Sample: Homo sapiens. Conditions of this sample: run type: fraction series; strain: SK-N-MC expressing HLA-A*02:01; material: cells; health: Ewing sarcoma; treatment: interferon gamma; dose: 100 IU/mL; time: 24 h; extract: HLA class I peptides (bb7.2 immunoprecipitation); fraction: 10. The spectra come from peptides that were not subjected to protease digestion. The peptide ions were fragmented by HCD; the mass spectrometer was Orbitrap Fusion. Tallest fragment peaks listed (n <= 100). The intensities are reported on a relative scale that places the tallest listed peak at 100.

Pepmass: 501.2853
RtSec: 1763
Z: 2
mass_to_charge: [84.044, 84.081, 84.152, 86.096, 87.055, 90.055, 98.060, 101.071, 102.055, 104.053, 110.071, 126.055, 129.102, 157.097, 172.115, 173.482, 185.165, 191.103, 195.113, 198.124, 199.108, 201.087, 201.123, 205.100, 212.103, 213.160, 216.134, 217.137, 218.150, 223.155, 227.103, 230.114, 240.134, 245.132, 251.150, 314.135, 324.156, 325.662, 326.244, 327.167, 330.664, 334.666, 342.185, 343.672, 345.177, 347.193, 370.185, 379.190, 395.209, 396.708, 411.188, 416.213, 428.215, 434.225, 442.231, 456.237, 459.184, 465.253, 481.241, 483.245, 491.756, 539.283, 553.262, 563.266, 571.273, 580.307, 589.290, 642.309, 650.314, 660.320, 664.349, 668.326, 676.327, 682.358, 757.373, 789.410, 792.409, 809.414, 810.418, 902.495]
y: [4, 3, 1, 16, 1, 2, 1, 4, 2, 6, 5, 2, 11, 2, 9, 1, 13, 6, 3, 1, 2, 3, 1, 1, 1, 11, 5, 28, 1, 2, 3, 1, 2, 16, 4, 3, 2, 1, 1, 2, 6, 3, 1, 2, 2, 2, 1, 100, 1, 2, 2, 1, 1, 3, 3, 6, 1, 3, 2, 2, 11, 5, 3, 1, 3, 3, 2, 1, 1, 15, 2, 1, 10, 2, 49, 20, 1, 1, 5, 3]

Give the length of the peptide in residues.
9 amino acid residues.

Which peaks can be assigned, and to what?
90.055,y(1)
218.150,y(2)
347.193,y(3)
589.290,y(5)
676.327,y(6)
789.410,y(7)
395.209,y(7)++
902.495,y(8)
213.160,b(2)
326.244,b(3)
201.123,y(2)-NH3
185.165,a(2)
84.044,imm. E-H2O
84.081,imm. K-NH3
86.096,imm. L/I
87.055,imm. N
101.071,imm. Q
102.055,imm. E

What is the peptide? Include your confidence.
VLISNQEKA, near certain, 99%

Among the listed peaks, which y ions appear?
y1, y2, y3, y5, y6, y7 and y8.

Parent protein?
Importin-7 (IPO7, O95373), residues 523 to 531.

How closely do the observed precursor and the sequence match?
By calculation the m/z is 501.2849, which means an error of +0.7 ppm.

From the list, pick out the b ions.
b2 and b3.